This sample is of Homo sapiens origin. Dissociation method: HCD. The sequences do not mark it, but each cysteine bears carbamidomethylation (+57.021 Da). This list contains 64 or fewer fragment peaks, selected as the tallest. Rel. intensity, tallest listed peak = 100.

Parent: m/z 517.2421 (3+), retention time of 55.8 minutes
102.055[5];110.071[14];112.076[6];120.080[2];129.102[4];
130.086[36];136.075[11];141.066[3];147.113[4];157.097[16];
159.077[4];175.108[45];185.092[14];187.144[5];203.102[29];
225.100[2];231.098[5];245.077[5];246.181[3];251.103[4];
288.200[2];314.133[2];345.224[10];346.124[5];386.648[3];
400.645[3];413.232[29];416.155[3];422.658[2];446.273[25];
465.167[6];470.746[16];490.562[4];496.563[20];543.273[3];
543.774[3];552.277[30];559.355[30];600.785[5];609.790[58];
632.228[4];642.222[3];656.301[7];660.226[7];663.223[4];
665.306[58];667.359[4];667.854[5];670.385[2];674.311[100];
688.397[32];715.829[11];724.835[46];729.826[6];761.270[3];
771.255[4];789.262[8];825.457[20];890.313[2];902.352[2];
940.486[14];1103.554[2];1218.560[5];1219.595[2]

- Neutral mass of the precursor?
  (m/z − 1.00728) × 3 = 1548.704 Da.

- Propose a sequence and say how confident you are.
  TTEDYDHEITGLR
How sure: almost certain

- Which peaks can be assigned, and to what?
  102.055: imm. E
110.071: imm. H
136.075: imm. Y
141.066: int(TG-H2O)
159.077: int(TG)
175.108: a2
185.092: b2-H2O
203.102: b2
231.098: int(TE)
245.077: int(ED)
288.200: y2
314.133: b3-H2O
345.224: y3
346.124: int(TED)
413.232: y7++
416.155: int(YDH)
422.658: b7-H2O++
446.273: y4
470.746: y8++
543.273: y9-H2O++
543.774: y9-H2O++ M+1
552.277: y9++
559.355: y5
600.785: y10-H2O++
609.790: y10++
665.306: y11-H2O++
670.385: y6-H2O
674.311: y11++
688.397: y6
715.829: y12-H2O++
724.835: y12++
825.457: y7
940.486: y8
1103.554: y9